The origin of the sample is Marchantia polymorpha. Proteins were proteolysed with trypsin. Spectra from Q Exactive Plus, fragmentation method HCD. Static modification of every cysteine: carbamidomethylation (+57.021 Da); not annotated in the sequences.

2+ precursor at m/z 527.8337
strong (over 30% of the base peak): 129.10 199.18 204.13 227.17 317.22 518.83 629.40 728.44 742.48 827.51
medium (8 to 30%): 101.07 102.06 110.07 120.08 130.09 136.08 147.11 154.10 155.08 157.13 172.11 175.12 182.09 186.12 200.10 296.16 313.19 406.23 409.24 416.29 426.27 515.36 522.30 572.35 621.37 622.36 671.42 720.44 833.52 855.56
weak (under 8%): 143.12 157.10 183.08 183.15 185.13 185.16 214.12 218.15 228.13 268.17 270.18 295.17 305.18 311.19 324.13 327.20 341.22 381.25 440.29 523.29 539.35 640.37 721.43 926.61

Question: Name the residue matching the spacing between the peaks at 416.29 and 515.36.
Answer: That is a gap of 99.07, so it matches valine (V) (residue mass 99.07).

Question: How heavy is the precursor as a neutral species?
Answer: By the relation M = (m/z − 1.00728) × 2, M is 1053.653 Da.

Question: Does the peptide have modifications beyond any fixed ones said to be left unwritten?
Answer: Modifications to report: none.

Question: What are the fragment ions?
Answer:
147.11: y1+ +K
204.13: y2+ +G
317.22: y3+ +I
416.29: y4+ +V
515.36: y5+ +V
629.40: y6+ +N
742.48: y7+ +L
855.56: y8+ +L
200.10: b2+ +QA
313.19: b3+ +L
426.27: b4+ +L
129.10: y1-H2O+
130.09: y1-NH3+
186.12: y2-H2O+
182.09: b2-H2O+
183.08: b2-NH3+
295.17: b3-H2O+
296.16: b3-NH3+
409.24: b4-NH3+
522.30: b5-H2O+
523.29: b5-NH3+
621.37: b6-H2O+
622.36: b6-NH3+
720.44: b7-H2O+
833.52: b8-H2O+
101.07: a1+
172.11: a2+
518.83: prec-H2O++
157.13: internal AL-CO
185.13: internal AL
199.18: internal LL-CO
214.12: internal NV
227.17: internal LL
228.13: internal LN
270.18: internal VIG
327.20: internal LNV
341.22: internal LLN
440.29: internal LLNV

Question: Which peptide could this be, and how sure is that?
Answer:
- QALLNVVIGK, firm